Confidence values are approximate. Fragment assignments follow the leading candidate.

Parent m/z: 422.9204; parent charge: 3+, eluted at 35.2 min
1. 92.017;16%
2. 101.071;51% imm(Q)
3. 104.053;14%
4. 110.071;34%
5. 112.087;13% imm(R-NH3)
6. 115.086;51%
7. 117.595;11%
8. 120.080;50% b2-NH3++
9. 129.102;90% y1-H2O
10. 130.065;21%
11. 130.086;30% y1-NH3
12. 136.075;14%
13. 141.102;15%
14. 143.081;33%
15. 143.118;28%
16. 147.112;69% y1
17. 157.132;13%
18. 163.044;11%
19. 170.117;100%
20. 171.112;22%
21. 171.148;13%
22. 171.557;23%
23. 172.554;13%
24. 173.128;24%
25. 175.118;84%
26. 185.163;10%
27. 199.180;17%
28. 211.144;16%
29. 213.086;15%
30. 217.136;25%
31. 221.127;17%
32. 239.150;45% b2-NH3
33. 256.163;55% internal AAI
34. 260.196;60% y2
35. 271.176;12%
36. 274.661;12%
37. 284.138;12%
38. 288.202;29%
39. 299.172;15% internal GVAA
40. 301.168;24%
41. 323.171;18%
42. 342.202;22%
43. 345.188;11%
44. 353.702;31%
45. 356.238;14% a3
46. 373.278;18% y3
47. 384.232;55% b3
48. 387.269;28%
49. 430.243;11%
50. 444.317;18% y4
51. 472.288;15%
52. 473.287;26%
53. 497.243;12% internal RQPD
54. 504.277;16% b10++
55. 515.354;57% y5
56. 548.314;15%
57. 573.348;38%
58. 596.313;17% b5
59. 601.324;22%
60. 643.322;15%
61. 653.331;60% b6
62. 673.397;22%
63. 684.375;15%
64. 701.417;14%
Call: VRQPDGVAAIIK [near certain]
Molecular formula: C56H99N17O16
Calculated monoisotopic mass: 1265.7456 Da
Matched intensity: 42%
Protein match: 3-dehydroquinate synthase (aroB, A0A0K2G9M9)
Precursor neutral mass: 1265.739 Da
Residues whose order the peaks leave open: V1-Q3, P4-D5

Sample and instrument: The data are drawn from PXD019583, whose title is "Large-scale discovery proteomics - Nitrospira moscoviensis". The biological source of the sample is Nitrospira moscoviensis. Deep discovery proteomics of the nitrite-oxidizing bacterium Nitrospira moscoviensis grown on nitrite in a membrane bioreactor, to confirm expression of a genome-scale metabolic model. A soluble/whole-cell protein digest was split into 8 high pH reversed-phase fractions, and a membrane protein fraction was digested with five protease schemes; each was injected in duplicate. Digest: trypsin. Instrument | Q Exactive.